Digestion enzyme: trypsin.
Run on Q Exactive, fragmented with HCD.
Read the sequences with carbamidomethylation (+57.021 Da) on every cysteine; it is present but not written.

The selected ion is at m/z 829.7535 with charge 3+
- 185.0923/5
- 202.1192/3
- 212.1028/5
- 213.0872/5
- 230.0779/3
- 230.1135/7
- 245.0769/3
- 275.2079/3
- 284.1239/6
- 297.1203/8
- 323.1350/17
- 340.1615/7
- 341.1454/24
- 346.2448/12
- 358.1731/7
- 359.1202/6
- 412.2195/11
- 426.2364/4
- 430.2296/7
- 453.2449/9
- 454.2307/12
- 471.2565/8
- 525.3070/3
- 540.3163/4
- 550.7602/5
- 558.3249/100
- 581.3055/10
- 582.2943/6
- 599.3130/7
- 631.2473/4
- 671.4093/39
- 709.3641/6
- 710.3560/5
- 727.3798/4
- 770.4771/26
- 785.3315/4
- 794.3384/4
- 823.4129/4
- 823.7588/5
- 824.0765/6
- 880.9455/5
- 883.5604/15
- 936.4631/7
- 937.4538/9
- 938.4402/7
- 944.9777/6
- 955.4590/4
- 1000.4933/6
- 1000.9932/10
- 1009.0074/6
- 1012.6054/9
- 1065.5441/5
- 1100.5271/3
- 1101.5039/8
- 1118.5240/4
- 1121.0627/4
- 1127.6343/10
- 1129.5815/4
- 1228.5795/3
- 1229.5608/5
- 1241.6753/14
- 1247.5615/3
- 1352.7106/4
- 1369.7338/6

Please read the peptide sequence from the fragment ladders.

Precursor m/z = 829.7535, charge = 3+, neutral mass = 2486.239 Da.

y series | from C-terminus | start H2O + H+ (19.018):
y2 275.2079: +256.1901 = a mass that would fit K + K
y3 346.2448: +71.0369 = A
y5 558.3249: +212.0801 = tentatively D + P, order unknown
y6 671.4093: +113.0844 = L/I
y7 770.4771: +99.0678 = V
y8 883.5604: +113.0833 = L/I
y9 1012.6054: +129.0450 = E
y10 1127.6343: +115.0289 = D
y11 1241.6753: +114.0410 = N
y12 1369.7338: +128.0585 = Q
The last y ion falls 1117.51 short of MH+, which corresponds to an open gap

The b ladder begins at 1.007 (a proton) and is read from the N-terminus:
b2 230.1135: +229.1062 = tentatively Q + T, order unknown
b3 358.1731: +128.0596 = Q
b4 471.2565: +113.0834 = L/I
b5 599.3130: +128.0565 = Q
b6 727.3798: +128.0668 = Q
b8 955.4590: +228.0792 = tentatively M + P, or N + N, order unknown
b9 1118.5240: +163.0650 = Y

These steps get as far as <229.1062>QLQQ<228.0792>YQNDELVL<212.0801>A<256.1901>, leaving the gaps open. Each L may be isoleucine.

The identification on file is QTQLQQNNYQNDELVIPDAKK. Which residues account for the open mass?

The gap of 229.1062 is QT, calculated 229.106.
The gap of 228.0792 is NN, calculated 228.086.
The gap of 212.0801 is PD, calculated 212.080.
The gap of 256.1901 is KK, calculated 256.190.
The peptide's calculated mass is 2486.240 Da.

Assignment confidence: very high, 99%
Fragment ions: y5 at 558.3249 | y6 at 671.4093 | y7 at 770.4771 | b3-NH3 at 341.1454 | y8 at 883.5604 | y11 at 1241.6753 | y3 at 346.2448 | b4-NH3 at 454.2307 | int(PDAK) at 412.2195 | b5-H2O at 581.3055 | y17-NH3++ 13C at 1000.9932 | y10 at 1127.6343 | b8-H2O at 937.4538 | y9 at 1012.6054 | b4-H2O at 453.2449 | b9-NH3 at 1101.5039 | b4 at 471.2565 | b8-NH3 at 938.4402 | b2 at 230.1135 | y16-NH3++ at 936.4631 | b3-H2O at 340.1615 | b3 at 358.1731 | b5 at 599.3130 | int(NDE) at 359.1202 | precursor-NH3+++ at 824.0765 | int(PDA) at 284.1239 | y17-NH3++ at 1000.4933 | b6-H2O at 709.3641 | y16++ at 944.9777 | y12 at 1369.7338 | y17++ at 1009.0074 | b5-NH3 at 582.2943 | b2-NH3 at 213.0872 | y15++ at 880.9455 | y18++ at 1065.5441 | precursor-H2O+++ at 823.7588 | b2-H2O at 212.1028 | b10-NH3 at 1229.5608 | y5-H2O at 540.3163 | y12-NH3 at 1352.7106 | b6 at 727.3798 | b9 at 1118.5240 | b7-H2O at 823.4129 | y19++ at 1129.5815 | y19-NH3++ at 1121.0627 | b8 at 955.4590 | y2 at 275.2079 | b10-H2O at 1228.5795 | int(ND) at 230.0779 | a2 at 202.1192 | int(DE) at 245.0769